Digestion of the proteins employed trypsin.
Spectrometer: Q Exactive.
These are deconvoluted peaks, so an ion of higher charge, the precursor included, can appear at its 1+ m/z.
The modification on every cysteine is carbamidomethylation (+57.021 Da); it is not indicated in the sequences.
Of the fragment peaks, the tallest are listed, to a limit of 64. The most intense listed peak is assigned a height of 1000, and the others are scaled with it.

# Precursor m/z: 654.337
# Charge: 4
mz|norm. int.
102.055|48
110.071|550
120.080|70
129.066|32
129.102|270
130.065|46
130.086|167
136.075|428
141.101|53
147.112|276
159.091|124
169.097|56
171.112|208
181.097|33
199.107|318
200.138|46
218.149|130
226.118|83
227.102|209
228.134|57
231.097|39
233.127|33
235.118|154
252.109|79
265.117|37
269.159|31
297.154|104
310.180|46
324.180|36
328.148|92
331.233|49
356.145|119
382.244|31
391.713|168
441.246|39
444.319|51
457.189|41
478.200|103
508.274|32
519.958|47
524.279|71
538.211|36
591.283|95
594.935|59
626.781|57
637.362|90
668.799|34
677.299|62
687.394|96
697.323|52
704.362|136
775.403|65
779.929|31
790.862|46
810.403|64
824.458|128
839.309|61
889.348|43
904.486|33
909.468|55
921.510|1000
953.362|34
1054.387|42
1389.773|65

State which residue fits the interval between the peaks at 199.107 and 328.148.
Observed 129.041, residue mass 129.043, matched to glutamate (E).

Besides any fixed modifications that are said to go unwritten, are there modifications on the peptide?
No, there is none to report.

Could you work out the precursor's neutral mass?
Result 2613.319 Da; calc: (m/z − 1.00728) × 4.

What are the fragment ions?
147.112 = y1, 218.149 = y2, 331.233 = y3, 444.319 = y4, 687.394 = y6, 824.458 = y7, 921.510 = y8, 1389.773 = y13, 519.958 = y15 3+, 199.107 = b2, 328.148 = b3, 457.189 = b4, 677.299 = b13 2+, 790.862 = b15 2+, 129.102 = y1-H2O, 130.086 = y1-NH3, 200.138 = y2-H2O, 904.486 = y8-NH3, 181.097 = b2-H2O, 668.799 = b13-NH3 2+, 171.112 = a2, 129.066 = internal-AG, 141.101 = internal-PA-CO, 169.097 = internal-PA, 226.118 = internal-PAG, 227.102 = internal-PE, 228.134 = internal-IN, 235.118 = internal-HP, 252.109 = internal-NH, 297.154 = internal-PAGA, 356.145 = internal-PEE, 478.200 = internal-PHNE, 524.279 = internal-PAGAIN, 591.283 = internal-PHNEL, 102.055 = imm. E, 110.071 = imm. H, 136.075 = imm. Y

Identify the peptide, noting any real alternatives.
TPEEYSVNHPAGAINIPHNELLAK (99%)

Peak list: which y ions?
y1, y2, y3, y4, y6, y7, y8, y13 and y15.

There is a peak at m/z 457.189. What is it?
m/z 457.189 = b4; the first 4 residues (TPEE), charge 1+.

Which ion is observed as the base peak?
The ion y8 gives the peak at m/z 921.510; it corresponds to the last 8 residues (PHNELLAK), charge 1+.

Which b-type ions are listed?
b2, b3, b4, b13 and b15.